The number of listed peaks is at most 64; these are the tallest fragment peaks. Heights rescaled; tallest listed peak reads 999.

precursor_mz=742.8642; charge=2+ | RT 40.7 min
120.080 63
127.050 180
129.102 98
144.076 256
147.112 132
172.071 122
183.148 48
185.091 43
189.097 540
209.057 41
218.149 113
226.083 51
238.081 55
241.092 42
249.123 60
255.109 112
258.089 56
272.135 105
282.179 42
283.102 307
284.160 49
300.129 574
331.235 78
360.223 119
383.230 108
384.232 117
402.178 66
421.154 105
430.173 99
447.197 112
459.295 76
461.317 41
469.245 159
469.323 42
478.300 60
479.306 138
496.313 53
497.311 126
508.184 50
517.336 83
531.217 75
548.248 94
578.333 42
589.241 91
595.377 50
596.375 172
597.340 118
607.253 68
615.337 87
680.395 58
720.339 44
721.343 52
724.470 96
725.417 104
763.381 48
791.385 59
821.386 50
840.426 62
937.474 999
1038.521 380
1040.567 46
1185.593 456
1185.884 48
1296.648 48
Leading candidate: (+57.02)-NQFTPC(+57.02)YSVLAK
Match confidence: 0.75
Fragment annotation: 147.112 [y1], 218.149 [y2], 331.235 [y3], 517.336 [y5], 680.395 [y6], 840.426 [y7], 937.474 [y8], 469.245 [y8^2], 1038.521 [y9], 1185.593 [y10], 172.071 [b1], 300.129 [b2], 447.197 [b3], 548.248 [b4], 129.102 [y1-18], 283.102 [b2-17], 430.173 [b3-17], 531.217 [b4-17], 144.076 [a1], 272.135 [a2], 249.123 [internal-FT], 258.089 [internal-PC(+57.02)], 421.154 [internal-PC(+57.02)Y], 508.184 [internal-PC(+57.02)YS], 607.253 [internal-PC(+57.02)YSV], 720.339 [internal-PC(+57.02)YSVL], 120.080 [immonium F]

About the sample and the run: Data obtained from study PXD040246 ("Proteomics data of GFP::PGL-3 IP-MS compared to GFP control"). Derived from Caenorhabditis elegans. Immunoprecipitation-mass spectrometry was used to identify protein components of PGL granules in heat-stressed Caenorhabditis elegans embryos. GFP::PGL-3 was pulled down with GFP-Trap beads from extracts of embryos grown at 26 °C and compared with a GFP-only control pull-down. Sample details: material: embryos; treatment: heat stress (26 °C); extract: GFP-Trap immunoprecipitation. Proteins were proteolysed with trypsin. These are HCD spectra acquired on Orbitrap Exploris 480.